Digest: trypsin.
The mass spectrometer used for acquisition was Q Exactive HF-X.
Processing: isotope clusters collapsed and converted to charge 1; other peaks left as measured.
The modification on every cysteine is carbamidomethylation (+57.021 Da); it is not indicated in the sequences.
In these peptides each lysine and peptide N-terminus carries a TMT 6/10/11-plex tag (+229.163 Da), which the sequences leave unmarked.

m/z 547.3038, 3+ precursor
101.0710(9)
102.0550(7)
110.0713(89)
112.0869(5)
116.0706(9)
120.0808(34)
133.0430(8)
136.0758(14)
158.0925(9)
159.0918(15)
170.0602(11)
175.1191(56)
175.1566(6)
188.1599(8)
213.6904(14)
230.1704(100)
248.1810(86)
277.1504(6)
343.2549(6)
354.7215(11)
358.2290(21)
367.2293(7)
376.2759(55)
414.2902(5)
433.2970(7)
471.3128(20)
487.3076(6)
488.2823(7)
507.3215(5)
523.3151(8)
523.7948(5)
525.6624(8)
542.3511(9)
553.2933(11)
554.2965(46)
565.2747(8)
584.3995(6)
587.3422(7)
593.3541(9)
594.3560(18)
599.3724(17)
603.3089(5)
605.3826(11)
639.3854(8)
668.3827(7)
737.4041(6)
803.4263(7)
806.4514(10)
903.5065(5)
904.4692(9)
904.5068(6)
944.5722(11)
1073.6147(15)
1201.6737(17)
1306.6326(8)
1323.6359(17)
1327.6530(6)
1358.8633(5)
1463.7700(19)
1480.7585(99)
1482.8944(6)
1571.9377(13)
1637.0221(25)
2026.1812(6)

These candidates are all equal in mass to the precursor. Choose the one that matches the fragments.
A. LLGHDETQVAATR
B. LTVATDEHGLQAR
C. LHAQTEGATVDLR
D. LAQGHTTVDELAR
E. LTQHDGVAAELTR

The answer is LAQGHTTVDELAR, option D. Ion types: b and y; matched: 2 for A, 3 for B, 2 for C, 9 for D and 2 for E.

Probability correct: 99%
Annotated peaks: 230.1704: intact tag | 110.0713: immonium H | 175.1191: y1+ | 599.3724: b4+ | 904.4692: y8+ | 542.3511: b3+ | 158.0925: y1-NH3+ | 101.0710: immonium Q | 803.4263: y7+ | 102.0550: immonium E | 488.2823: y4+ | 343.2549: b1+ | 112.0869: immonium R-NH3 | 414.2902: b2+ | 603.3089: y5+